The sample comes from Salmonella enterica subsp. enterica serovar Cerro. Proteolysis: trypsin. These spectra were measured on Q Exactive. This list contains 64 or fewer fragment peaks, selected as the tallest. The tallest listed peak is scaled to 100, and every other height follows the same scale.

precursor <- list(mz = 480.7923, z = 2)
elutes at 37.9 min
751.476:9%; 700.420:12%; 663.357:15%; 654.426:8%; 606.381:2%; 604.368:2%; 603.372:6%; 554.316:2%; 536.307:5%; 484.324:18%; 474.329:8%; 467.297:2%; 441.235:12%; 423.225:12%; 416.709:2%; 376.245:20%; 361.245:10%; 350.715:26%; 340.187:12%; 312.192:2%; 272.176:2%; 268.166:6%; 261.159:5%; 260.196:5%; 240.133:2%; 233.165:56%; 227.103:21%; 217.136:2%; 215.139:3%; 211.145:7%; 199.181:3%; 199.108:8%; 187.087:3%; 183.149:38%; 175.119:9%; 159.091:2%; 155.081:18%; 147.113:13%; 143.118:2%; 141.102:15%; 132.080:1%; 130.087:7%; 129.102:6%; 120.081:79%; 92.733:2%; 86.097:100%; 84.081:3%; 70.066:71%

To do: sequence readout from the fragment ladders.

The precursor appears at m/z 480.7923 with charge 2+; its neutral mass is 959.570 Da.

y series, read from the C-terminus, starting from water plus a proton (19.018):
y1 147.113: +128.095 = K
y2 260.196: +113.083 = L/I
y3 361.245: +101.049 = T
y4 474.329: +113.084 = L/I
y5 603.372: +129.043 = E
y6 700.420: +97.048 = P
What remains between the final y ion and the whole peptide (MH+)? 260.16 = perhaps F + L/I (order unknown)

These steps get as far as {260.16}PELTLK, leaving the gaps open. Mass does not tell L from I, so L stands for either.

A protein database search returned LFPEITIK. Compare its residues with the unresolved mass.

Gap 260.16 -> LF (260.152)
Total: 959.569 Da calculated, 959.570 Da from the precursor.

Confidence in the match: 0.99
Fragment annotation: Imm-P at 70.066, Imm-K-17 at 84.081, Imm-L/I at 86.097, Imm-F at 120.081, y1-18 at 129.102, y1-17 at 130.087, y1 at 147.113, internal PE-28 at 199.108, internal IT at 215.139, internal PE at 227.103, a2 at 233.165, y2 at 260.196, b2 at 261.159, internal PEI at 340.187, y6^2 at 350.715, y3 at 361.245, internal PEIT at 441.235, y4 at 474.329, internal PEITI at 554.316, y5 at 603.372, y6 at 700.420